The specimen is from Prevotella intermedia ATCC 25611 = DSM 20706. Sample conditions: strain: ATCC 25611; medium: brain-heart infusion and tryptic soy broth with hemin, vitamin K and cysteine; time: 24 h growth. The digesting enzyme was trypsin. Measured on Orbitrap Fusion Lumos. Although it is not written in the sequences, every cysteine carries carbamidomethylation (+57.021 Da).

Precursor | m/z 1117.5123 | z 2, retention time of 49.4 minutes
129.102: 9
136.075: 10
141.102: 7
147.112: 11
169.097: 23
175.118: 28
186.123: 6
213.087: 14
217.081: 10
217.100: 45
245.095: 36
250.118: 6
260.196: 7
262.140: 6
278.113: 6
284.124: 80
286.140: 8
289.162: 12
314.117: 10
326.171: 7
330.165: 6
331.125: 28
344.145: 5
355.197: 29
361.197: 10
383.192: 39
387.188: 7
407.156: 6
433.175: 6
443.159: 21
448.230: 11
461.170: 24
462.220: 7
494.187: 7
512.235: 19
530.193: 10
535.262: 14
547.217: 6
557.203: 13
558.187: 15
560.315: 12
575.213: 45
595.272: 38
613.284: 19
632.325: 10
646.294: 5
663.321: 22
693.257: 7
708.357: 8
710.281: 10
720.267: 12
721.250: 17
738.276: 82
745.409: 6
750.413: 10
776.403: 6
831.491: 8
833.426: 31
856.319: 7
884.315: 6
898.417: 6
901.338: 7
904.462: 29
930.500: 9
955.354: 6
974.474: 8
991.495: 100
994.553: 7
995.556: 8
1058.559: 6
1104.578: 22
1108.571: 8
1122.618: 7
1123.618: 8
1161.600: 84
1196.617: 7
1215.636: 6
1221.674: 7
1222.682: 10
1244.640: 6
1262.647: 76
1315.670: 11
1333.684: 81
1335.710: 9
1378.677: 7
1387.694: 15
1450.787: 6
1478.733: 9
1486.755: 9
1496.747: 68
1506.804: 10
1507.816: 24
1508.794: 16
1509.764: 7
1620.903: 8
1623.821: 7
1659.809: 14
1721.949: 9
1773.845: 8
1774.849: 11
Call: [Delta:H(2)C(2)]-SMSENYYATGLSAGIQSSWR
Confidence: 30%
Alternative assignments: [Delta:H(2)C(2)]-SMSENYYATGISAGIQSSWR (30%)
Precursor neutral mass: 2233.010 Da
Ion assignments (first sequence): immonium Y = 136.08 | y1 = 175.12 | int(SE) = 217.08 | a2 = 217.10 | b2 = 245.10 | int(NY-CO) = 250.12 | int(NY) = 278.11 | b3-H2O = 314.12 | int(SEN) = 331.13 | y2 = 361.20 | int(ENY) = 407.16 | a4 = 433.18 | b4-H2O = 443.16 | y3 = 448.23 | b4 = 461.17 | int(SENY) = 494.19 | y4 = 535.26 | a5 = 547.22 | b5-H2O = 557.20 | b5-NH3 = 558.19 | b5 = 575.21 | y5-NH3 = 646.29 | y5 = 663.32 | a6 = 710.28 | b6-H2O = 720.27 | b6-NH3 = 721.25 | b6 = 738.28 | y6 = 776.40 | y7 = 833.43 | b7-NH3 = 884.32 | b7 = 901.34 | y8 = 904.46 | b8-NH3 = 955.35 | y9-NH3 = 974.47 | y9 = 991.50 | y10 = 1104.58 | y11 = 1161.60 | y12-H2O = 1244.64 | y12 = 1262.65 | y13-H2O = 1315.67 | y13 = 1333.68 | y14-H2O = 1478.73 | y14 = 1496.75 | y15 = 1659.81 | y16 = 1773.85 | y16 13C = 1774.85